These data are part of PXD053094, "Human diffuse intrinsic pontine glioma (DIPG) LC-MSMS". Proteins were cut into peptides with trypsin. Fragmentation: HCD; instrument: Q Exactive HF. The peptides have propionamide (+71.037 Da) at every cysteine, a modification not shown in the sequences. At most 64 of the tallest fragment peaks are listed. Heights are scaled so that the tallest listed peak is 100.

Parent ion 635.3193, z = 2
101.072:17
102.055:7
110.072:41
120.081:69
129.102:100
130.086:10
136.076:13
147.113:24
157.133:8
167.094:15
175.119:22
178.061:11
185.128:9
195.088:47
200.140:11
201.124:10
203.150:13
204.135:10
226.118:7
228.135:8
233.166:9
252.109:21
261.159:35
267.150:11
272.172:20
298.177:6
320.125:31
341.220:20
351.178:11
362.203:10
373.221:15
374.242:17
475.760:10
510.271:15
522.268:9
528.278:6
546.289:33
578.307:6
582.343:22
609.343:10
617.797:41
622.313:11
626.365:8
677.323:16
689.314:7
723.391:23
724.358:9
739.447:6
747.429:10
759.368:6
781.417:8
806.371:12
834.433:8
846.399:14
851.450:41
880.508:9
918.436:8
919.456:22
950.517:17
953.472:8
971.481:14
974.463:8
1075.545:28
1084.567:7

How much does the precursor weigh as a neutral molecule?
The calculation (m/z − 1.00728) × 2 returns 1268.624 Da.

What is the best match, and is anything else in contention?
GHGVLEMPSGTGK
Certainty: 99%

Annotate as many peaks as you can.
- E immonium, 102.055
- H immonium, 110.072
- y1-H2O, 129.102
- y1-NH3, 130.086
- y1, 147.113
- a2, 167.094
- b2, 195.088
- y2, 204.135
- b3, 252.109
- b4, 351.178
- y4, 362.203
- y6-H2O, 528.278
- y6, 546.289
- y7, 677.323
- y8, 806.371
- y9, 919.456
- y11, 1075.545

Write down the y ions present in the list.
y1, y2, y4, y6, y7, y8, y9 and y11.

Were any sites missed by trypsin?
No missed sites.

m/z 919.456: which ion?
The peak at m/z 919.456 is assigned to y9, which represents the last 9 residues (LEMPSGTGK), charge 1+.

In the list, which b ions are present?
b2, b3 and b4.